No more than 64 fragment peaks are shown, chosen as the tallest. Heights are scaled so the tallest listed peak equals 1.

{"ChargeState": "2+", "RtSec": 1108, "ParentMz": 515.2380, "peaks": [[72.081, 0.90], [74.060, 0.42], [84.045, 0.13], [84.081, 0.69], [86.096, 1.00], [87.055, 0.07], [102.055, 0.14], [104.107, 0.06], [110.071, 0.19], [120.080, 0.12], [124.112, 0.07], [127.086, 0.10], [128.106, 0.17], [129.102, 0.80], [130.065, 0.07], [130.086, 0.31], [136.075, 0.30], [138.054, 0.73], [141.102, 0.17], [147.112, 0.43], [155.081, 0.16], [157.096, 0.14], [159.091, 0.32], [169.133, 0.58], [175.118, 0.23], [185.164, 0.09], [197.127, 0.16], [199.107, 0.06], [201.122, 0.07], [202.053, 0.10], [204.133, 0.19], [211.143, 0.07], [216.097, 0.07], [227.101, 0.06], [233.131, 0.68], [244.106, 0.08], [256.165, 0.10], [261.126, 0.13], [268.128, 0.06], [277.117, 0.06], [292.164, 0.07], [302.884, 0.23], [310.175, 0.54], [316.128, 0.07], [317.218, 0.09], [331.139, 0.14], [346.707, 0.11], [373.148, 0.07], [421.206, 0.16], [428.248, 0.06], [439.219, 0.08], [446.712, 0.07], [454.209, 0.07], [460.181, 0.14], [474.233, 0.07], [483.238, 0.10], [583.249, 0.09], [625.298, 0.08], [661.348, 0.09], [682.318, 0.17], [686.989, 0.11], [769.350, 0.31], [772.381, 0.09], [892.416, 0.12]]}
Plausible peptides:
* M[Oxidation]LSGWEYK: secure, 99%
PTMs: oxidation on M1 | Molecular formula: C47H68N10O14S | Precursor error: -2.2 ppm | Backbone bonds with an ion: 6 of 7 | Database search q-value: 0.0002 | Protein's organism: Mus musculus | Neutral mass: 1028.461 Da | Order not fixed by the main ion series: M1-L2
Annotation: 84.045 -> immonium E-H2O | 84.081 -> immonium K-NH3 | 86.096 -> immonium L/I | 102.055 -> immonium E | 129.102 -> y1-H2O | 130.086 -> y1-NH3 | 136.075 -> immonium Y | 147.112 -> y1 | 159.091 -> immonium W | 197.127 -> b2-CH4SO | 233.131 -> a2 | 261.126 -> b2 | 292.164 -> y2-H2O | 310.175 -> y2 | 331.139 -> int. SGW | 373.148 -> int. GWE | 421.206 -> y3-H2O | 439.219 -> y3 | 460.181 -> int. SGWE | 483.238 -> parent-CH4SO++ | 625.298 -> y4 | 682.318 -> y5 | 769.350 -> y6

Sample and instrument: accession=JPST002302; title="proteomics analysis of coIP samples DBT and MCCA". Biological source: Mus musculus. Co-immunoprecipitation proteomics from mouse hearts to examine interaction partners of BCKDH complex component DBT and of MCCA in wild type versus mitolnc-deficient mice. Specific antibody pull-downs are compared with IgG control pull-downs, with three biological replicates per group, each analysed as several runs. Recorded for this sample: genotype: wild type; treatment: anti-DBT antibody pull-down. For digestion, trypsin was used. For these measurements the instrument was Q Exactive and fragmentation was done by HCD.